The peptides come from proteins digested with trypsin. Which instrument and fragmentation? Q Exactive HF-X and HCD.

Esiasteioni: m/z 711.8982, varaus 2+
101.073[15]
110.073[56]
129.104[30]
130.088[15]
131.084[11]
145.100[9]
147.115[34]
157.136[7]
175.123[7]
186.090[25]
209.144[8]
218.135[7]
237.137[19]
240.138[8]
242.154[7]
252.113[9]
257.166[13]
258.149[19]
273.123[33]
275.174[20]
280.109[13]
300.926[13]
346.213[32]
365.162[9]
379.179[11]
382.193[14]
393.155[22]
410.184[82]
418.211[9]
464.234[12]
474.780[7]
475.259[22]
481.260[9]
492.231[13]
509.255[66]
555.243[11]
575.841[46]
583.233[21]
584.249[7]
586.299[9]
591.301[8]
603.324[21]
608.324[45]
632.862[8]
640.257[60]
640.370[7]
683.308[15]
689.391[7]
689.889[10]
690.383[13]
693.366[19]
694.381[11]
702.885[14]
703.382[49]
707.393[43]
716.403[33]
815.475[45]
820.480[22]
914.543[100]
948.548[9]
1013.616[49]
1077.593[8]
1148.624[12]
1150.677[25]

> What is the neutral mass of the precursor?
The neutral mass is 1421.782 Da, from (m/z − 1.00728) × 2.

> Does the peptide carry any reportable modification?
Yes. On the peptide: carbamidomethylation on the N-terminus.

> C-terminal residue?
Lysine, K.

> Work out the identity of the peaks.
147.115: y1, 275.174: y2, 346.213: y3, 475.259: y4, 603.324: y5, 716.403: y6, 815.475: y7, 914.543: y8, 1013.616: y9, 1150.677: y10, 575.841: y10^2+, 632.862: y11^2+, 273.123: b2, 410.184: b3, 509.255: b4, 608.324: b5, 707.393: b6, 820.480: b7, 948.548: b8, 1077.593: b9, 1148.624: b10, 129.104: y1-18, 130.088: y1-17, 257.166: y2-18, 258.149: y2-17, 393.155: b3-17, 492.231: b4-17, 591.301: b5-17, 131.084: a1, 382.193: a3, 481.260: a4, 703.382: precursor-17^2+, 209.144: internal HV-28, 237.137: internal HV, 242.154: internal IQ, 252.113: internal NH, 101.073: immonium Q, 110.073: immonium H

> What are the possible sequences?
#1 [Carbamidomethyl]-TNHVVVIQEAQK | 0.90